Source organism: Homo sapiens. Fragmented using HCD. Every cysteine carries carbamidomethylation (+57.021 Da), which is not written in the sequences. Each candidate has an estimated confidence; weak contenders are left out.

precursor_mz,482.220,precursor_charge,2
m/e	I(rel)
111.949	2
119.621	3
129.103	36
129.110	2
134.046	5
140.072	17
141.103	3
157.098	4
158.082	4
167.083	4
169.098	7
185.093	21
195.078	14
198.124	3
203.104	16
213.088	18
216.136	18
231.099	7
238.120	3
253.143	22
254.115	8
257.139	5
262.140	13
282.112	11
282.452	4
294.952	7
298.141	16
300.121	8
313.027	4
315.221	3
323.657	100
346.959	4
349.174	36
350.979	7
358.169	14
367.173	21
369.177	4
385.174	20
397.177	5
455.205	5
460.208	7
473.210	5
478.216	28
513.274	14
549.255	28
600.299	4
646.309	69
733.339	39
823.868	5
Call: ETSPAESKD
ID confidence: 0.99
Mods: none
Intensity explained: 73%
Bonds covered: 7 of 8
Source protein: Calreticulin-3 (CALR3, Q96L12)
Residues whose order the peaks leave open: E1-T2
Fragment assignments:
134.05 → y1+
141.10 → internal PA-CO
157.10 → internal SP-CO
167.08 → internal SP-H2O
169.10 → internal PA
185.09 → internal SP
198.12 → internal SK-H2O
203.10 → a2+
213.09 → b2-H2O+
216.14 → internal SK
231.10 → b2+
262.14 → y2+
298.14 → internal PAE
300.12 → b3-H2O+
323.66 → y6++
349.17 → y3+
358.17 → y7-H2O++
367.17 → y7++
385.17 → internal SPAE
397.18 → b4-H2O+
460.21 → y4-H2O+
473.21 → precursor-H2O++
478.22 → y4+
549.26 → y5+
646.31 → y6+
733.34 → y7+